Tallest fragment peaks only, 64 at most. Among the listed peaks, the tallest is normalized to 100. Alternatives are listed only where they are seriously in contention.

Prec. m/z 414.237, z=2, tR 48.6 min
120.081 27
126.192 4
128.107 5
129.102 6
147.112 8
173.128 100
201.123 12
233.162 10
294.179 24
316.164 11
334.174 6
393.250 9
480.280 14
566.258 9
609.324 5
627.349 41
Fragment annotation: 147.112 [y1 +K], 294.179 [y2 +F], 393.250 [y3 +V], 480.280 [y4 +S], 627.349 [y5 +F], 201.123 [b2 +SI], 129.102 [y1-H2O], 173.128 [a2], 316.164 [FSV-H2O internal], 334.174 [FSV internal], 120.081 [imm(F)]
Candidate sequences:
  SIFSVFK (0.99)
Modified residues: none
Monoisotopic mass: 826.4589 Da
Intensity explained: 89%
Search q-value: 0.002
Source protein: Reticulon-like protein (ret-1, G5EDI2)
Protein's organism: Caenorhabditis elegans

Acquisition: Sample: Caenorhabditis elegans. Recorded for this sample: material: embryos; treatment: heat stress (26 °C); extract: GFP-Trap immunoprecipitation. The proteins were cleaved with trypsin. Instrument: Orbitrap Exploris 480 (fragmentation by HCD).